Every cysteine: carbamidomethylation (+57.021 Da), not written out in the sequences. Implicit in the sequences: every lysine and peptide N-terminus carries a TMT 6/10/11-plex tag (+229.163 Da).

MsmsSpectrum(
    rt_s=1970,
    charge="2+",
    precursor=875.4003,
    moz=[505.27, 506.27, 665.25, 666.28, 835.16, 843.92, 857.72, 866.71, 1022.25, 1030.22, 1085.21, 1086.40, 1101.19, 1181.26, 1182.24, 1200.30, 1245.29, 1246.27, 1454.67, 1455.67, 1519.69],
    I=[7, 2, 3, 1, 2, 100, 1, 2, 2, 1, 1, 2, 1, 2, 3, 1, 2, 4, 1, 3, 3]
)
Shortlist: {"CDCPPGLAVGM(+15.99)DGR": "weak"}
Measured neutral mass: 1748.786 Da
Interpreted peaks: b2 at 505.27, b3 at 665.25, b2 iso1 at 506.27, b3 iso1 at 666.28

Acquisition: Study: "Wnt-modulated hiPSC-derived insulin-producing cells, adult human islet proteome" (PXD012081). Material from Homo sapiens was analysed. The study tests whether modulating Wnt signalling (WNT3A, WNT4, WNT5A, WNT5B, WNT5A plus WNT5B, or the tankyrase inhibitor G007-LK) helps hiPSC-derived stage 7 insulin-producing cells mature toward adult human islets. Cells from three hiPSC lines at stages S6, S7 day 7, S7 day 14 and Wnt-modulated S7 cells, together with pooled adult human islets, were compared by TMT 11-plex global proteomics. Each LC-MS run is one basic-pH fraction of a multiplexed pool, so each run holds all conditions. Experimental condition: run type: fraction series; material: hiPSC-derived pancreatic endocrine cells and adult pancreatic islets (mixed in TMT pool); extract: basic pH reversed-phase peptide fraction. Protease for the digest: trypsin. Mass spectrometer: Orbitrap Fusion. Fragmentation method: CID. MS2 resolution: low (0.5 m/z tolerance).